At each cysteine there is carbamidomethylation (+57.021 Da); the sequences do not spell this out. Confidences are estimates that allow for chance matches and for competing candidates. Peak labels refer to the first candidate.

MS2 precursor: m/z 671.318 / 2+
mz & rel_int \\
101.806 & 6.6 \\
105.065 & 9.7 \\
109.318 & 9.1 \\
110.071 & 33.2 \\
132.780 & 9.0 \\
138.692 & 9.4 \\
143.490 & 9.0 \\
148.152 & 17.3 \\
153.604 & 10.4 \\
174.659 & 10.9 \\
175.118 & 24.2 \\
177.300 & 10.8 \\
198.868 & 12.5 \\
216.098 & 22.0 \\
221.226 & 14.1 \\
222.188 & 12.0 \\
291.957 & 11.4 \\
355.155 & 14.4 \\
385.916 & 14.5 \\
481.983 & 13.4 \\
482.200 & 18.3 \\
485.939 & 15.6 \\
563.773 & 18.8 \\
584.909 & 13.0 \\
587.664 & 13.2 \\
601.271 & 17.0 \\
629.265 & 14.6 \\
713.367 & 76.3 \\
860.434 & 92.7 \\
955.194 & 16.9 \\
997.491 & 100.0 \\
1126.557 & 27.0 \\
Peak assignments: 175.12 -> y1, 713.37 -> y6, 860.43 -> y7, 997.49 -> y8, 563.77 -> y9++, 216.10 -> b2, 482.20 -> b4, 629.27 -> b5, 601.27 -> a5, 110.07 -> immonium H
Interpretation: SQEHFSHNTVR
Estimated confidence: 99%

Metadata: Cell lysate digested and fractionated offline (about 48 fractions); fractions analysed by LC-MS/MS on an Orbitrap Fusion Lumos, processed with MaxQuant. The proteins underwent trypsin digestion. The instrument was Orbitrap Fusion Lumos.